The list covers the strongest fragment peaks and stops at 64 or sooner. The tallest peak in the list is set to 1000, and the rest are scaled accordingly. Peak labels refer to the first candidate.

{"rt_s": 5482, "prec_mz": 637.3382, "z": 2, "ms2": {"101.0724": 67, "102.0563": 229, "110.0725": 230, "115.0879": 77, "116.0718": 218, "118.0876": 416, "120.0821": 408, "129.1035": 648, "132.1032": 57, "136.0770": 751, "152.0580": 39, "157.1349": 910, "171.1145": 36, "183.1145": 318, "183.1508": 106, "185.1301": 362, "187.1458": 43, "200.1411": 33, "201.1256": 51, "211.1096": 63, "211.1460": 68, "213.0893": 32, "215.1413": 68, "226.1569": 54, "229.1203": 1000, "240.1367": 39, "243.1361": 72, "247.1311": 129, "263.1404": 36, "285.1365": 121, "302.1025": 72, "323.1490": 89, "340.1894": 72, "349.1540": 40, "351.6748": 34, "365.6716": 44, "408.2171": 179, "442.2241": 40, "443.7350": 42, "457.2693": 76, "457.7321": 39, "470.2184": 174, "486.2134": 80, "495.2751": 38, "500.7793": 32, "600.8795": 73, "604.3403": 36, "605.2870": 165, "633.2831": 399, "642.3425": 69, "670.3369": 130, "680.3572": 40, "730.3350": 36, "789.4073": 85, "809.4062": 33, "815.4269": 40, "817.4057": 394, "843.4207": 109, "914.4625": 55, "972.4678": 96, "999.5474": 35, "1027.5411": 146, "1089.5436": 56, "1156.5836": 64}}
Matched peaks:
imm Q: 101.0724
imm E: 102.0563
imm H: 110.0725
y1: 118.0876
imm F: 120.0821
imm Y: 136.0770
a2: 157.1349
int. PI-CO: 183.1508
b2: 185.1301
int. PI: 211.1460
int. IE-CO: 215.1413
y2-H2O: 229.1203
int. IE: 243.1361
y2: 247.1311
int. HF: 285.1365
int. GQH: 323.1490
int. PIE: 340.1894
int. YGQ: 349.1540
y4: 457.2693
b8++: 457.7321
int. GQHF: 470.2184
int. YGQH: 486.2134
int. HFPI: 495.2751
y5: 604.3403
a6: 642.3425
b6: 670.3369
a7: 789.4073
b7: 817.4057
b8: 914.4625
a9: 999.5474
b9: 1027.5411
y9: 1089.5436
b10: 1156.5836
Top candidate: ALYGQHFPIEV - 99%
Modified residues: none
Molecular formula: C61H88N14O16
Precursor mass error: +9.1 ppm
Bond coverage: 6 of 10
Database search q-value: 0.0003
Neutral mass: 1272.662 Da
Residues the ladder does not order: A1-L2, Y3-H6

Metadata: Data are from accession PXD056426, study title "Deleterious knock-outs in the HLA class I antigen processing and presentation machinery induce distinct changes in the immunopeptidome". This sample is of Homo sapiens origin. The study examines how knocking out single genes of the HLA class I antigen processing and presentation machinery (B2M, TAP1, TAP2, TAPBP, IRF2, PDIA3, ERAP1, GANAB, SPPL3, CANX, CALR) in isogenic HAP1 cells changes the presented immunopeptidome compared with wild type cells. Three biological replicates per clone were immunoprecipitated for HLA-I peptides and measured by DDA and DIA, alongside shotgun proteomics. Sample conditions: strain: HAP1; material: cultured cells; extract: HLA class I immunopeptides (W6/32 immunoprecipitation). No protease digestion was performed before the peptides were measured. Recorded with HCD fragmentation (instrument: Q Exactive HF).